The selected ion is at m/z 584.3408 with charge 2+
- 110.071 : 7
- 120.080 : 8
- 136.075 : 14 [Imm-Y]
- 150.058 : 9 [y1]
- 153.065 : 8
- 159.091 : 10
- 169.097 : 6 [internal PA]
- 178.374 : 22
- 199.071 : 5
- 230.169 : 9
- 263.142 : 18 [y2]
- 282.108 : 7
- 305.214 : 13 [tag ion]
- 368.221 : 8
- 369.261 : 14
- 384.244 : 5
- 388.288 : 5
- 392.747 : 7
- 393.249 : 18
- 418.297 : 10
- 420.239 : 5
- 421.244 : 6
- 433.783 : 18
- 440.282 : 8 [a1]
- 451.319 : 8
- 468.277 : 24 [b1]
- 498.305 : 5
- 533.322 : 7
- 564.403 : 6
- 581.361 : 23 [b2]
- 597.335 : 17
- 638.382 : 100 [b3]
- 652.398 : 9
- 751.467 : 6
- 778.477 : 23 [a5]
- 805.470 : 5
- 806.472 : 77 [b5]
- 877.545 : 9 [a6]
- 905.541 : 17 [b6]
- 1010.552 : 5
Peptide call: (+304.21)-YLGPAVLM [99%]
Modified residues: a TMTpro tag on the N-terminus
Monoisotopic mass: 1166.6694 Da
Mass error: -2.0 ppm
Share of listed intensity explained: 59%
Backbone bonds with an ion: 6 of 7
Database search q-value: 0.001
Protein: Succinate dehydrogenase [ubiquinone] iron-sulfur subunit, mitochondrial (Sdhb, Q9CQA3)
Position in protein: 208-215
Organism: Mus musculus

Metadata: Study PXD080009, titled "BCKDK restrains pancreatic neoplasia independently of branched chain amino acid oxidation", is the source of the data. This one is from Mus musculus. Mouse pancreas tissue from a KRAS G12D PanIN model was analysed to study the role of BCKDK and BCKDH complex loss in pancreatic neoplasia. Phosphopeptides were enriched and quantified with TMT 16-plex labelling. Recorded for this sample: material: pancreas tissue; extract: phosphopeptide enrichment (Fe-NTA). The digesting enzyme was trypsin. Spectra were recorded on Orbitrap Fusion Lumos using HCD fragmentation.